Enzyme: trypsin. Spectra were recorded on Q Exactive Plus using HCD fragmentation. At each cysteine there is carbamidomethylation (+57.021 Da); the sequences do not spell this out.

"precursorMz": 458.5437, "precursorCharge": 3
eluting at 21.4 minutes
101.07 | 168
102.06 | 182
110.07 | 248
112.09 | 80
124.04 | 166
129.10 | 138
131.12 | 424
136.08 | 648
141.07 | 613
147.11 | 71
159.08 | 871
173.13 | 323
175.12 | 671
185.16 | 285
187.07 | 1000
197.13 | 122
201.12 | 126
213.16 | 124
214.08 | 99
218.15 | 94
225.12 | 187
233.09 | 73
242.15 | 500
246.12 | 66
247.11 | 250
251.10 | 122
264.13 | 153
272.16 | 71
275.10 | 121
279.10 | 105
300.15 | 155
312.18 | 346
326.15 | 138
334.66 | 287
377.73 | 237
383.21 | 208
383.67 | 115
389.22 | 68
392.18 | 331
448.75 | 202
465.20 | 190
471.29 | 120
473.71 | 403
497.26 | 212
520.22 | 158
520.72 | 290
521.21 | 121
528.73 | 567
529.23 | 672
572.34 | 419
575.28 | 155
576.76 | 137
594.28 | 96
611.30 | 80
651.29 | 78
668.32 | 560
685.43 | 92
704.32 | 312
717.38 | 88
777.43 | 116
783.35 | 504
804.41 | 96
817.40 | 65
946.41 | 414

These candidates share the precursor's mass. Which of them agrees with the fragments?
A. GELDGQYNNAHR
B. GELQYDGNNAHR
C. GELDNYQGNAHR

B

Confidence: 99%
Assignments:
- 101.07: immonium Q
- 102.06: immonium E
- 110.07: immonium H
- 112.09: immonium R-17
- 136.08: immonium Y
- 159.08: a_2
- 175.12: y_1
- 187.07: b_2
- 242.15: internal-LQ
- 251.10: internal-YD-28
- 272.16: a_3
- 279.10: internal-YD
- 300.15: b_3
- 312.18: y_2
- 326.15: y_6-17^2
- 334.66: y_6^2
- 383.21: y_3
- 383.67: y_7-17^2
- 392.18: y_7^2
- 465.20: y_8-17^2
- 473.71: y_8^2
- 497.26: y_4
- 528.73: y_9-18^2
- 529.23: y_9-17^2
- 594.28: y_10^2
- 611.30: y_5
- 651.29: y_6-17
- 668.32: y_6
- 783.35: y_7
- 946.41: y_8